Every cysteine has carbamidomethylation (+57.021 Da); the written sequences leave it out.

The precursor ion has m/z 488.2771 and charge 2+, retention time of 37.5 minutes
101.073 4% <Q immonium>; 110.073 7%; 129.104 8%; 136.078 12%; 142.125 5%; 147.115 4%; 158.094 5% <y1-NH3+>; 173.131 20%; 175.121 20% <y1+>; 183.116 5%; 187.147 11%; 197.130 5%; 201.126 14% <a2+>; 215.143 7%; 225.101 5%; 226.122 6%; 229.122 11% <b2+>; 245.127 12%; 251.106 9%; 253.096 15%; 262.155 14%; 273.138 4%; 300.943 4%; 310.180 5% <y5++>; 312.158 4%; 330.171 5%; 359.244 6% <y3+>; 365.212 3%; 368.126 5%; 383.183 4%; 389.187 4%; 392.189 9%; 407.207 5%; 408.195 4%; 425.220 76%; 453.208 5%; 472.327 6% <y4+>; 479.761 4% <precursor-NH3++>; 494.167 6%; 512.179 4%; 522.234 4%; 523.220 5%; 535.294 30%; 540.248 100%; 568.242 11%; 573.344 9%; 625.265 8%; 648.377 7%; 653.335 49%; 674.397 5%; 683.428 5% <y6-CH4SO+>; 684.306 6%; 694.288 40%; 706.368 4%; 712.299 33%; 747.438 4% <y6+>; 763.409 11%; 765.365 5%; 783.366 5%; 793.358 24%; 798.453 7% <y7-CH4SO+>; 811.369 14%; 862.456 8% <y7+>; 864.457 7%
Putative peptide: IDQM(ox)IALR
Match confidence: 90%
Cleavages seen: 6 of 7
From protein: Tyrosine decarboxylase (tdc, A0AAW9K3Z8)
Position in protein: 305-312
Measured neutral mass: 974.540 Da
Order taken from the database: A6-L7
Probably co-isolated: LTDIPQYK, charge 2, m/z 489.28; its peaks: y1+ 147.115, b2+ 215.143, b3+ 330.171, y4+ 535.294, y5+ 648.377, y6+ 763.409, y7+ 864.457

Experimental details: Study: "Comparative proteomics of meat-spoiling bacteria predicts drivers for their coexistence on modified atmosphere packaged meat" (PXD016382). The sample: material: bacterial cells; medium: meat simulation medium; time: exponential growth phase. Proteins were subjected to digestion with trypsin. Instrument: Q Exactive HF-X; fragmentation: HCD.